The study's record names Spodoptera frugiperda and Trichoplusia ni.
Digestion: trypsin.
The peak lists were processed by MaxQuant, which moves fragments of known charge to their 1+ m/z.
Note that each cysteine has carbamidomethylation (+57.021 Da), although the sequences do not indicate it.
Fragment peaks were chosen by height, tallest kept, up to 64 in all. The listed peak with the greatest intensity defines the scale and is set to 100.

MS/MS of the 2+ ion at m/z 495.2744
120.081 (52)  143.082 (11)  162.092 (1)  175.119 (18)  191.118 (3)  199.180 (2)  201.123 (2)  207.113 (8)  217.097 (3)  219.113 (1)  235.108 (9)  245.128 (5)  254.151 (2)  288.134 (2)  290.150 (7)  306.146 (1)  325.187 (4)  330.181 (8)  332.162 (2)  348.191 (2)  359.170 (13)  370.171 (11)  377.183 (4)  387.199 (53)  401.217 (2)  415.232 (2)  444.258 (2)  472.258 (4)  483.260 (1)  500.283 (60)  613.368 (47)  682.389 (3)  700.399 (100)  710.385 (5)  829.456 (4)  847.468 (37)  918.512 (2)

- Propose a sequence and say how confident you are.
  AAFSIIPDR
Chance of being right: 99%

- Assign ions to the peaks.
  120.081: imm. F
143.082: b2
175.119: y1
191.118: internal-AF-CO
201.123: internal-SI
207.113: internal-FS-CO
217.097: internal-FS-H2O
219.113: internal-AF
235.108: internal-FS
288.134: internal-AFS-H2O
290.150: b3
306.146: internal-AFS
330.181: internal-FSI-H2O
348.191: internal-FSI
359.170: b4-H2O
370.171: y3-NH3
377.183: b4
387.199: y3
415.232: y7-H2O++
472.258: b5-H2O
483.260: y4-NH3
500.283: y4
613.368: y5
682.389: b7-H2O
700.399: b7
829.456: y7-H2O
847.468: y7
918.512: y8

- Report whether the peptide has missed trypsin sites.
  Zero.